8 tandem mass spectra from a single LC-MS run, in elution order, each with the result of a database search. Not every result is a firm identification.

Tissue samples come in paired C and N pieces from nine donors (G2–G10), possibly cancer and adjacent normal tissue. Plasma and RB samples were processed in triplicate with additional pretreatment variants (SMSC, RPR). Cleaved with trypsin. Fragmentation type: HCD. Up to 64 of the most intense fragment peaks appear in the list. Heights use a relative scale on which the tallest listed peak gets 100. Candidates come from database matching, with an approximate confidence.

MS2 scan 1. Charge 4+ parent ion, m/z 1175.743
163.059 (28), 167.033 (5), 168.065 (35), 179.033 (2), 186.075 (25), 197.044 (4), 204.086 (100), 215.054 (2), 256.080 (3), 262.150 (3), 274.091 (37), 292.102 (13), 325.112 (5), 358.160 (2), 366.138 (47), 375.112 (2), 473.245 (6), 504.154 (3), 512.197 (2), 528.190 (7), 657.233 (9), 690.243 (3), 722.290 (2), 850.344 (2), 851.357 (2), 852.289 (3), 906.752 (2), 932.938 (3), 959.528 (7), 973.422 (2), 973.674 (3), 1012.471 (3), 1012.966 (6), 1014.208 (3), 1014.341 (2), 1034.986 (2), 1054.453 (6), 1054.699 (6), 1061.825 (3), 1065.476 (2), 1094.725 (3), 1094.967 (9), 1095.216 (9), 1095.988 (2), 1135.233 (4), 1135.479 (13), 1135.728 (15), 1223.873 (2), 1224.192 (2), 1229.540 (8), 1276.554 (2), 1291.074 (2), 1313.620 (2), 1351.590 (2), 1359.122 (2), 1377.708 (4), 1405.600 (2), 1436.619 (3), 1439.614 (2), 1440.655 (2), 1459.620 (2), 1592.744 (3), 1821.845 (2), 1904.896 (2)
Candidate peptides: no peptide assigned

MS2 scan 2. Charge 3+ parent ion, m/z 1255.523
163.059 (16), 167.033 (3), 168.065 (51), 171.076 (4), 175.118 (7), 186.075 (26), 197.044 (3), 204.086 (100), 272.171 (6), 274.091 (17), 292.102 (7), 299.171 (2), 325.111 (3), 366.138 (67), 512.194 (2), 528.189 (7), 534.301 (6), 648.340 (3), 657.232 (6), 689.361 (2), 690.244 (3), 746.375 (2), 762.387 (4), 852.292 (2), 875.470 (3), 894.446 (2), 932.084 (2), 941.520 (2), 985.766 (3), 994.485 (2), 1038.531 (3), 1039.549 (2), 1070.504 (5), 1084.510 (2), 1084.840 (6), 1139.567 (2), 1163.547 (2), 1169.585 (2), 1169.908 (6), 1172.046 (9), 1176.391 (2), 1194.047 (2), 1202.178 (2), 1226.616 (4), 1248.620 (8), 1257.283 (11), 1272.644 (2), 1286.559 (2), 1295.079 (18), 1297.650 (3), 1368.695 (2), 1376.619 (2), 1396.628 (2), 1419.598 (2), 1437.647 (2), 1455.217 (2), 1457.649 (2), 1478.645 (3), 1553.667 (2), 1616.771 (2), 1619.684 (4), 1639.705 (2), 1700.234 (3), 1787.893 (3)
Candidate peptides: no confident match

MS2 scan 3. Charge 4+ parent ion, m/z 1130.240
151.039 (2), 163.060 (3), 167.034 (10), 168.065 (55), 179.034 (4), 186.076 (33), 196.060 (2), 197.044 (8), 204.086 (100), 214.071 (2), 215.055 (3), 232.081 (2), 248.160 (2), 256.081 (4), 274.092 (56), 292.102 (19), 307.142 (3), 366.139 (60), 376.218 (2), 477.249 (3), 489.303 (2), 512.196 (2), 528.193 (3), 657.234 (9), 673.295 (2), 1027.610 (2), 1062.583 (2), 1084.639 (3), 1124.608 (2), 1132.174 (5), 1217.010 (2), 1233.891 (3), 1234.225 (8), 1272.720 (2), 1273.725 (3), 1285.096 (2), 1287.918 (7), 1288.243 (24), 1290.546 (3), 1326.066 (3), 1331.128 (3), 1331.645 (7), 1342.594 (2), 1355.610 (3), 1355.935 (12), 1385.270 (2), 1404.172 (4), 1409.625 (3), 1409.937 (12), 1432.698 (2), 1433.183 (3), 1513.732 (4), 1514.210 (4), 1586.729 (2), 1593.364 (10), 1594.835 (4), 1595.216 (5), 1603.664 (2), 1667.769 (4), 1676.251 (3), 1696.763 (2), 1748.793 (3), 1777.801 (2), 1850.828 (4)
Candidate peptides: no confident match

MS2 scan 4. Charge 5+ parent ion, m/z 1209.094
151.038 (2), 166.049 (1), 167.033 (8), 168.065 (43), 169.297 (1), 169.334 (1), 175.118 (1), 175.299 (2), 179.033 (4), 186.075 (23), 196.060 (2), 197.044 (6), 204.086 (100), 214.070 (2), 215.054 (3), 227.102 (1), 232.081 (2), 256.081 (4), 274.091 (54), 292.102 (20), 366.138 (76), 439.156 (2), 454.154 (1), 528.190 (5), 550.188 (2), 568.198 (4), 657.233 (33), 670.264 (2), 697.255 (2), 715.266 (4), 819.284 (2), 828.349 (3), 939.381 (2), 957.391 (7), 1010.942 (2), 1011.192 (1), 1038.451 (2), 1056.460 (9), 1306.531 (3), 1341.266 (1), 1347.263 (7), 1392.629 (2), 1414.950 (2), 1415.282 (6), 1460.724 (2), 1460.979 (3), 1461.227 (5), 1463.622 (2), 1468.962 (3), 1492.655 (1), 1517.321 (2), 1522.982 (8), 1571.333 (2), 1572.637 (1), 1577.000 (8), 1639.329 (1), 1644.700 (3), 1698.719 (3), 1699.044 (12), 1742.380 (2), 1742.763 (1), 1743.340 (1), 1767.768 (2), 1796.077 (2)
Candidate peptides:
1. EGDHEFLEVPEAQEDVEATFPVHQPGN[Glycan:HexNAc4Hex5NeuAc2]YSC[Carbamidomethyl]SYR (strong, 90%)
Interpreted peaks:
151.038 2 n/a
166.049 1 n/a
167.033 8 n/a
168.065 43 oxonium HexNAc-2H2O
169.297 1 n/a
169.334 1 n/a
175.118 1 y1
175.299 2 n/a
179.033 4 n/a
186.075 23 oxonium HexNAc-H2O
196.060 2 n/a
197.044 6 n/a
204.086 100 oxonium HexNAc
214.070 2 n/a
215.054 3 n/a
227.102 1 int PE
232.081 2 n/a
256.081 4 n/a
274.091 54 oxonium NeuAc-H2O
292.102 20 oxonium NeuAc
366.138 76 oxonium HexHexNAc
439.156 2 b4
454.154 1 n/a
528.190 5 oxonium Hex2HexNAc
550.188 2 b5-H2O
568.198 4 b5
657.233 33 oxonium HexHexNAcNeuAc
670.264 2 int PEAQED
697.255 2 b6-H2O
715.266 4 b6
819.284 2 n/a
828.349 3 b7
939.381 2 b8-H2O
957.391 7 b8
1010.942 2 n/a
1011.192 1 n/a
1038.451 2 b9-H2O
1056.460 9 b9
1306.531 3 n/a
1341.266 1 n/a
1347.263 7 Y1^3+
1392.629 2 n/a
1414.950 2 Y2^3+
1415.282 6 Y2^3+ isotope
1460.724 2 n/a
1460.979 3 n/a
1461.227 5 n/a
1463.622 2 n/a
1468.962 3 Y3^3+
1492.655 1 b27-H2O^2+
1517.321 2 n/a
1522.982 8 Y4^3+
1571.333 2 n/a
1572.637 1 n/a
1577.000 8 Y5^3+
1639.329 1 n/a
1644.700 3 n/a
1698.719 3 n/a
1699.044 12 n/a
1742.380 2 n/a
1742.763 1 n/a
1743.340 1 n/a
1767.768 2 n/a
1796.077 2 n/a

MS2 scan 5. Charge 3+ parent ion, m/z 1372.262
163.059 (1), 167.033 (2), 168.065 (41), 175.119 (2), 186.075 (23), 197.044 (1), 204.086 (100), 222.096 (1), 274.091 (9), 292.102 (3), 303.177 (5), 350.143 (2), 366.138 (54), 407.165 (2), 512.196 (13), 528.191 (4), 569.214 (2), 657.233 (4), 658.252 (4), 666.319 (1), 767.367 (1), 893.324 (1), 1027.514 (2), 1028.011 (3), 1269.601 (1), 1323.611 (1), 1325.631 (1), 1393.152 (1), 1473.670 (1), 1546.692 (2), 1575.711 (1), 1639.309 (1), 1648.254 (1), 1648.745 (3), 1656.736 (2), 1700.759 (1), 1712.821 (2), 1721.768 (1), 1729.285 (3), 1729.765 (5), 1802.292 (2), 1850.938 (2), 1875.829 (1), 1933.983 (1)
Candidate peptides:
1. GLC[Carbamidomethyl]VLSVGAN[Glycan:HexNAc5Hex5Fuc1NeuAc1]LTTFDGAR as its M+1 isotope (strong, 90%)
Interpreted peaks:
163.059 1 n/a
167.033 2 n/a
168.065 41 oxonium HexNAc-2H2O
175.119 2 y1
186.075 23 oxonium HexNAc-H2O
197.044 1 n/a
204.086 100 oxonium HexNAc
222.096 1 n/a
274.091 9 oxonium NeuAc-H2O
292.102 3 oxonium NeuAc
303.177 5 y3
350.143 2 n/a
366.138 54 oxonium HexHexNAc
407.165 2 n/a
512.196 13 oxonium HexHexNAcFuc
528.191 4 oxonium Hex2HexNAc
569.214 2 n/a
657.233 4 oxonium HexHexNAcNeuAc
658.252 4 n/a
666.319 1 y6
767.367 1 y7
893.324 1 n/a
1027.514 2 Y1^2+
1028.011 3 Y1^2+ isotope
1269.601 1 n/a
1323.611 1 n/a
1325.631 1 n/a
1393.152 1 n/a
1473.670 1 n/a
1546.692 2 n/a
1575.711 1 n/a
1639.309 1 n/a
1648.254 1 n/a
1648.745 3 n/a
1656.736 2 n/a
1700.759 1 n/a
1712.821 2 n/a
1721.768 1 n/a
1729.285 3 n/a
1729.765 5 n/a
1802.292 2 n/a
1850.938 2 Y0
1875.829 1 n/a
1933.983 1 n/a

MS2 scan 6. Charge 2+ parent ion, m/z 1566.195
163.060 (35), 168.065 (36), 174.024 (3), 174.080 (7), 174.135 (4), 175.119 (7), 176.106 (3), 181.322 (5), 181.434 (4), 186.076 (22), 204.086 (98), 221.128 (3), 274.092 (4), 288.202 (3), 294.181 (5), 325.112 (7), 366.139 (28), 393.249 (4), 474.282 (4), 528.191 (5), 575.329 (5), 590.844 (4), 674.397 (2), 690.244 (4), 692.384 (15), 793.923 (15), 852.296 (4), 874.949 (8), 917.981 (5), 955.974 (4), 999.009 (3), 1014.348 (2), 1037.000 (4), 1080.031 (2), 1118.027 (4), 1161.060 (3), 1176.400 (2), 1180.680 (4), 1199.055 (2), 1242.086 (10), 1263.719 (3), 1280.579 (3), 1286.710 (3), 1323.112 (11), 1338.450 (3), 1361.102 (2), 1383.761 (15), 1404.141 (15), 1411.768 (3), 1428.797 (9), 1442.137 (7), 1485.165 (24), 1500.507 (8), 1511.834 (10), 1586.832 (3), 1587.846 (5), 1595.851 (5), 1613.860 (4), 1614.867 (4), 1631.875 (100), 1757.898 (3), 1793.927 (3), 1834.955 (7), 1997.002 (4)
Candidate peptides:
1. FTPPVVNVTWLR plus an N-glycan near 1703 Da; its composition is open (strong, 90%)
Interpreted peaks:
163.060 35 n/a
168.065 36 oxonium HexNAc-2H2O
174.024 3 n/a
174.080 7 n/a
174.135 4 n/a
175.119 7 y1
176.106 3 n/a
181.322 5 n/a
181.434 4 n/a
186.076 22 oxonium HexNAc-H2O
204.086 98 oxonium HexNAc
221.128 3 a2
274.092 4 n/a
288.202 3 y2
294.181 5 int PPV
325.112 7 n/a
366.139 28 oxonium HexHexNAc
393.249 4 int PPVV
474.282 4 y3
528.191 5 oxonium Hex2HexNAc
575.329 5 y4
590.844 4 y10^2+
674.397 2 y5
690.244 4 n/a
692.384 15 n/a
793.923 15 n/a
852.296 4 n/a
874.949 8 n/a
917.981 5 Y2^2+
955.974 4 n/a
999.009 3 Y3^2+
1014.348 2 n/a
1037.000 4 n/a
1080.031 2 Y4^2+
1118.027 4 n/a
1161.060 3 Y5^2+
1176.400 2 n/a
1180.680 4 y10
1199.055 2 n/a
1242.086 10 n/a
1263.719 3 y11-H2O
1280.579 3 n/a
1286.710 3 n/a
1323.112 11 n/a
1338.450 3 n/a
1361.102 2 n/a
1383.761 15 n/a
1404.141 15 n/a
1411.768 3 n/a
1428.797 9 Y0
1442.137 7 n/a
1485.165 24 n/a
1500.507 8 n/a
1511.834 10 n/a
1586.832 3 n/a
1587.846 5 n/a
1595.851 5 n/a
1613.860 4 n/a
1614.867 4 n/a
1631.875 100 Y1
1757.898 3 n/a
1793.927 3 n/a
1834.955 7 Y2
1997.002 4 Y3

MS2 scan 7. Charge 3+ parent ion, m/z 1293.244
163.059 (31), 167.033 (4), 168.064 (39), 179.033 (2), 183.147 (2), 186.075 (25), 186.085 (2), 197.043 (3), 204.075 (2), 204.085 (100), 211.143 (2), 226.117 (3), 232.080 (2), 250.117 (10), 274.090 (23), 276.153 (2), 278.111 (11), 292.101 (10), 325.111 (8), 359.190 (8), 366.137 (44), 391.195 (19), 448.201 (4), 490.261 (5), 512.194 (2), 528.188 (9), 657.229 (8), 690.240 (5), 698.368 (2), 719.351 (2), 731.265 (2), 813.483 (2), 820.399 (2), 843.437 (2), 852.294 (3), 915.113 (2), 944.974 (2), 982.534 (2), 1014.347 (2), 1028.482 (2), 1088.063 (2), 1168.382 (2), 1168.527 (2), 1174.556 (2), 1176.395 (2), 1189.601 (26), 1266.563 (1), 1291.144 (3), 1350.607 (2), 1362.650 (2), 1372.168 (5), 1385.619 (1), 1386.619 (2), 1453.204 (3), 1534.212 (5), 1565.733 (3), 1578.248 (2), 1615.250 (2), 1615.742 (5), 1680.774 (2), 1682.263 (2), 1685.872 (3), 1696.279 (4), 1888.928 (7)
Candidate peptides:
1. NYIVPILWLNETGTIGDEK carrying about 1703 Da of N-glycan of unsettled composition (strong, 90%)
Interpreted peaks:
163.059 31 n/a
167.033 4 n/a
168.064 39 oxonium HexNAc-2H2O
179.033 2 n/a
183.147 2 int PI-CO
186.075 25 oxonium HexNAc-H2O
186.085 2 n/a
197.043 3 n/a
204.075 2 n/a
204.085 100 oxonium HexNAc
211.143 2 int PI
226.117 3 n/a
232.080 2 n/a
250.117 10 a2
274.090 23 n/a
276.153 2 y2
278.111 11 b2
292.101 10 n/a
325.111 8 n/a
359.190 8 n/a
366.137 44 oxonium HexHexNAc
391.195 19 b3
448.201 4 y4
490.261 5 b4
512.194 2 n/a
528.188 9 oxonium Hex2HexNAc
657.229 8 n/a
690.240 5 n/a
698.368 2 n/a
719.351 2 y7
731.265 2 n/a
813.483 2 b7
820.399 2 y8
843.437 2 y15^2+
852.294 3 n/a
915.113 2 Y3^3+
944.974 2 n/a
982.534 2 b8-NH3
1014.347 2 n/a
1028.482 2 n/a
1088.063 2 Y0^2+
1168.382 2 n/a
1168.527 2 n/a
1174.556 2 n/a
1176.395 2 n/a
1189.601 26 Y1^2+
1266.563 1 n/a
1291.144 3 Y2^2+
1350.607 2 n/a
1362.650 2 y12
1372.168 5 Y3^2+
1385.619 1 n/a
1386.619 2 n/a
1453.204 3 Y4^2+
1534.212 5 Y5^2+
1565.733 3 n/a
1578.248 2 n/a
1615.250 2 n/a
1615.742 5 n/a
1680.774 2 n/a
1682.263 2 n/a
1685.872 3 y15
1696.279 4 n/a
1888.928 7 n/a

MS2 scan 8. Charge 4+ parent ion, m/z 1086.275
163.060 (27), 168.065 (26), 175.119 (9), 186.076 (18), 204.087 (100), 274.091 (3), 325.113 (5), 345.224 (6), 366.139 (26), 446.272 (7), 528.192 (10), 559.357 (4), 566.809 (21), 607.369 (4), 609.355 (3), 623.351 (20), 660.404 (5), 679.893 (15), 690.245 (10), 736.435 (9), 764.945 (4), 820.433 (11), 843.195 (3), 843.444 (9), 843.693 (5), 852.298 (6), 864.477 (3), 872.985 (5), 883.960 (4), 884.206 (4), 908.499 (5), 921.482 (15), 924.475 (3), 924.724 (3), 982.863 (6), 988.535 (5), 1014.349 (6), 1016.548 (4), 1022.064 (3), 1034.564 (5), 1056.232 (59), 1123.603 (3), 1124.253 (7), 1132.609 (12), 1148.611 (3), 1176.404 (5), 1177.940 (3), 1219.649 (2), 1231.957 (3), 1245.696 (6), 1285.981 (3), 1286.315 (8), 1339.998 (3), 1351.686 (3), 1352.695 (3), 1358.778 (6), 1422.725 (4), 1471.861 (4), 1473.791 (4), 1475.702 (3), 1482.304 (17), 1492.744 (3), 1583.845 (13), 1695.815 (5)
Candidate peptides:
1. LSLHRPALEDLLLGSEAN[Glycan:HexNAc2Hex6]LTC[Carbamidomethyl]TLTGLR (strong, 90%)
Interpreted peaks:
163.060 27 n/a
168.065 26 oxonium HexNAc-2H2O
175.119 9 y1
186.076 18 oxonium HexNAc-H2O
204.087 100 oxonium HexNAc
274.091 3 n/a
325.113 5 n/a
345.224 6 y3
366.139 26 oxonium HexHexNAc
446.272 7 y4
528.192 10 oxonium Hex2HexNAc
559.357 4 y5
566.809 21 b10^2+
607.369 4 b5
609.355 3 n/a
623.351 20 b11^2+
660.404 5 y6
679.893 15 b12^2+
690.245 10 n/a
736.435 9 b13^2+
764.945 4 b14^2+
820.433 11 y7
843.195 3 Y2^4+
843.444 9 Y2^4+ isotope
843.693 5 Y2^4+ 2nd isotope
852.298 6 n/a
864.477 3 b16-NH3^2+
872.985 5 b16^2+
883.960 4 n/a
884.206 4 n/a
908.499 5 b17^2+
921.482 15 y8
924.475 3 n/a
924.724 3 n/a
982.863 6 n/a
988.535 5 Y0^3+
1014.349 6 n/a
1016.548 4 y9-H2O
1022.064 3 b19^2+
1034.564 5 y9
1056.232 59 Y1^3+
1123.603 3 n/a
1124.253 7 n/a
1132.609 12 b10
1148.611 3 y10
1176.404 5 n/a
1177.940 3 Y3^3+
1219.649 2 y11
1231.957 3 Y4^3+
1245.696 6 b11
1285.981 3 Y5^3+
1286.315 8 Y5^3+ isotope
1339.998 3 n/a
1351.686 3 n/a
1352.695 3 n/a
1358.778 6 b12
1422.725 4 n/a
1471.861 4 b13
1473.791 4 n/a
1475.702 3 y14-NH3
1482.304 17 Y0^2+
1492.744 3 y14
1583.845 13 Y1^2+
1695.815 5 n/a